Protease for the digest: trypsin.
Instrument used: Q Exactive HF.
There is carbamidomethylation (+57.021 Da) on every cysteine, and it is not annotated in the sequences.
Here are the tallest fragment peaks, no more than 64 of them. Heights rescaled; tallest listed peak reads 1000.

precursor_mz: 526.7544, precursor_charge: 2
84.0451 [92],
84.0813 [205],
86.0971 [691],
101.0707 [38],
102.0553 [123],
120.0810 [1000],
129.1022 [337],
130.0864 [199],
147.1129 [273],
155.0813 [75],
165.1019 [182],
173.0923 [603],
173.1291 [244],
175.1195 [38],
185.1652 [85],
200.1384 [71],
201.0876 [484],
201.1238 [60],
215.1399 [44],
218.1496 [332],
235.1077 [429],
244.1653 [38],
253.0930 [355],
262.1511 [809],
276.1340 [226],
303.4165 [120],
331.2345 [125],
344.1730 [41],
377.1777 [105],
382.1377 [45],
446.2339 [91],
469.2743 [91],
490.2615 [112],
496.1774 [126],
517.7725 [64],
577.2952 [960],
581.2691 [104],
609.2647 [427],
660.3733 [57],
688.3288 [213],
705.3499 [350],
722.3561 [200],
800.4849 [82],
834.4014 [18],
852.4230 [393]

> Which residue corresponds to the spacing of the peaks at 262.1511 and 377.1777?
With a residue mass of 115.0269, aspartate (D) matches the gap of 115.0266.

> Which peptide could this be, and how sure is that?
AEFQSLDSR
Confidence: high

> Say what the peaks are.
* 84.0451 = imm E-H2O
* 86.0971 = imm L/I
* 101.0707 = imm Q
* 102.0553 = imm E
* 120.0810 = imm F
* 173.0923 = a2
* 173.1291 = int. SL-CO
* 175.1195 = y1
* 201.0876 = b2
* 201.1238 = int. SL
* 262.1511 = y2
* 276.1340 = int. FQ
* 344.1730 = y6-H2O 2+
* 377.1777 = y3
* 490.2615 = y4
* 577.2952 = y5
* 688.3288 = y6-NH3
* 705.3499 = y6
* 834.4014 = y7-H2O
* 852.4230 = y7
Likely interfering peptide: DHENIIIAK (2+), giving y1 147.1129, y2 218.1496, b2 253.0930, y3 331.2345, b3 382.1377, b4 496.1774, b5 609.2647, y7 800.4849